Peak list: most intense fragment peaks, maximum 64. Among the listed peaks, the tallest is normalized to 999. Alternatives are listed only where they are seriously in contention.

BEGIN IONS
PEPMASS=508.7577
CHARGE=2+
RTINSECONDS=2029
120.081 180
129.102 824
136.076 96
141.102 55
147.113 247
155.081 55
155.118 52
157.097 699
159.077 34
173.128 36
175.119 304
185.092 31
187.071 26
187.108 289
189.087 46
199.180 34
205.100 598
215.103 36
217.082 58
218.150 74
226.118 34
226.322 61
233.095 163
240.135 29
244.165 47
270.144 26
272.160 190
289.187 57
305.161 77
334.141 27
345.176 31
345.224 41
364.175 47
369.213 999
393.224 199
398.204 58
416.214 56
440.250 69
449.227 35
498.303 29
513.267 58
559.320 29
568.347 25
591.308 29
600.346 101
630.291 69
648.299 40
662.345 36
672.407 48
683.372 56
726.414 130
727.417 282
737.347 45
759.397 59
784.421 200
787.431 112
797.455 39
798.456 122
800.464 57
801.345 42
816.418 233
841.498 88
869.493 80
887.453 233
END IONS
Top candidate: TMTDKAPPGV
Estimated probability: 99%
Other contenders: none close
Modified residues: none; Chemical formula: C43H73N11O15S; Theoretical neutral mass: 1015.5008 Da; Backbone bonds with an ion: 6 of 9; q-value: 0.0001; Source protein: Calcium/calmodulin-dependent protein kinase II inhibitor 1 (Camk2n1, Q9JI15); Residues: 69-78; Taxon: Rattus norvegicus; Residues whose order the peaks leave open: T1-M2, P8-V10
Marked peaks: {"369.213": "y4", "157.097": "y2-H2O", "205.100": "a2", "784.421": "y8", "272.160": "y3", "233.095": "b2", "440.250": "y5", "630.291": "b6-H2O", "683.372": "y7", "416.214": "internal-TDKA", "364.175": "b7-H2O++", "648.299": "b6", "449.227": "y9-H2O++", "345.176": "internal-TDK", "334.141": "b3", "568.347": "y6"}
Further peaks fit a co-eluting peptide: RVELLDAAK (2+, m/z 507.80): y1 147.113, y2 218.150, y3 289.187, b4 498.303, b6 726.414, b7 797.455

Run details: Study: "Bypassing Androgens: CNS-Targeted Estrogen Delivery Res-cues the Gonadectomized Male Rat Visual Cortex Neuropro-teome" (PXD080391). The biological material was derived from Rattus norvegicus. Conditions of this sample: strain: Brown Norway; material: visual cortex. Enzyme used for proteolysis: trypsin. Which instrument? Orbitrap Exploris 480.